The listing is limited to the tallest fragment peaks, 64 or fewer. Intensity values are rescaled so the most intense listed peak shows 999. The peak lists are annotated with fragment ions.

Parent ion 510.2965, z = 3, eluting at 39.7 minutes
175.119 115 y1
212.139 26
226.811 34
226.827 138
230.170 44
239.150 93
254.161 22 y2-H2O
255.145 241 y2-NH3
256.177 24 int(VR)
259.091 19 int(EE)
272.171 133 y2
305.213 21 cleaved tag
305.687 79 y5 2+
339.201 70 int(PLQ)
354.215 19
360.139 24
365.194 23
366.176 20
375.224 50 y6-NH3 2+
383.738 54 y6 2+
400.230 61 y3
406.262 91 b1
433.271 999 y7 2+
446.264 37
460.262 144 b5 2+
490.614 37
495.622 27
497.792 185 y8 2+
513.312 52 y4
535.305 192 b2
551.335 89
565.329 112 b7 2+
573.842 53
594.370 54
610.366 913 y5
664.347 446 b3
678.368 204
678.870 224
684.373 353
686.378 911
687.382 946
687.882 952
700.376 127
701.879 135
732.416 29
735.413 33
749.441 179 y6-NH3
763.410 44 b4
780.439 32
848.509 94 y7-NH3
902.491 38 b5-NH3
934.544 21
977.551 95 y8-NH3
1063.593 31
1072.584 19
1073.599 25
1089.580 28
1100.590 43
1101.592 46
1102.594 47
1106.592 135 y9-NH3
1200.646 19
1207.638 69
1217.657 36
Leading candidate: (tmtpro)-TEEVRPLQPR (confidence 0.99)
Molecular formula: C60[13C]7H114N18[15N]2O20
Mass error: -1.1 ppm
Order not fixed by the main ion series: none

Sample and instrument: Digestion of the proteins employed trypsin. Mass spectrometer: Orbitrap Fusion Lumos.